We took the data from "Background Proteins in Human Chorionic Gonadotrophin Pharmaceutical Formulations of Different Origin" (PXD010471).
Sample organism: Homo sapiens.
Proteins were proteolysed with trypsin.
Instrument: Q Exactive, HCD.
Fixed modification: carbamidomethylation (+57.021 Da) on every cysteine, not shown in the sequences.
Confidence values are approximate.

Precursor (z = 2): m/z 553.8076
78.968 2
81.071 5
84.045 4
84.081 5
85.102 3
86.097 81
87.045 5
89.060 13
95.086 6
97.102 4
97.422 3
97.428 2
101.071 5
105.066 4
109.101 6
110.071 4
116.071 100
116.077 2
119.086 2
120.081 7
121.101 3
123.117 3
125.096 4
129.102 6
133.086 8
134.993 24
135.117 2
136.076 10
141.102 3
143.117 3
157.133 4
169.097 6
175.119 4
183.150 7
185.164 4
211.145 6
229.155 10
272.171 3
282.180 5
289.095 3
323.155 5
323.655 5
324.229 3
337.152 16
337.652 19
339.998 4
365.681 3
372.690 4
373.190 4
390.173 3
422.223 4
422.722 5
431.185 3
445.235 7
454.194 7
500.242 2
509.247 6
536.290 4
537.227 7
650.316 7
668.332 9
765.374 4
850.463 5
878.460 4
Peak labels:
* 116.071 = y1
* 229.155 = y2
* 211.145 = b2
* 668.332 = b7
* 765.374 = b8
* 878.460 = b9
* 324.229 = y3-H2O
* 650.316 = b7-H2O
* 183.150 = a2
* 850.463 = a9
* 454.194 = int(PGPSD)
* 86.097 = L/I immonium
Suggested sequence: LPGPSDTPILP (very strong, 98%)
Elemental formula: C51H83N11O16
Calculated monoisotopic mass: 1105.6019 Da
Error: -1.2 ppm
Order not shown by the fragments: L1-P2, G3-T7